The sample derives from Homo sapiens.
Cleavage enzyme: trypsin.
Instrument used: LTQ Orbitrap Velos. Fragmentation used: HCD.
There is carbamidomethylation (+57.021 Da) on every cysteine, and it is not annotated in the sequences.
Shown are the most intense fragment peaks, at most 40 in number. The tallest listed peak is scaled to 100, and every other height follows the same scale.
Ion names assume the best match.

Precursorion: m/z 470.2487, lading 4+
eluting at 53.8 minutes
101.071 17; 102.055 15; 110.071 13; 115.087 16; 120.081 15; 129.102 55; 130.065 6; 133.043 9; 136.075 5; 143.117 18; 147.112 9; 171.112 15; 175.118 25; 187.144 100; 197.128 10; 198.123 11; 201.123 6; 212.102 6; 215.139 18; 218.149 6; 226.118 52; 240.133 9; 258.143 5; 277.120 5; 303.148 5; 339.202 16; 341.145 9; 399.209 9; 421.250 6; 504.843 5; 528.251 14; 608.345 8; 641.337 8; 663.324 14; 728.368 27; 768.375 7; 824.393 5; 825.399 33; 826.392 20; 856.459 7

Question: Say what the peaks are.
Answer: Imm-Q at 101.07, Imm-E at 102.06, Imm-H at 110.07, y1+ at 175.12, a2+ at 187.14, b2-H2O+ at 197.13, b2+ at 215.14, LPQ internal at 339.20, PNE internal at 341.15, y3+ at 399.21, y4+ at 528.25, y5+ at 641.34, y11++ at 663.32, y6+ at 728.37, y7+ at 856.46

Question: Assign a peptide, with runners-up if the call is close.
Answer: TLPQLPNEEKSLESHR - near certain, 99%

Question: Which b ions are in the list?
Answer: b2.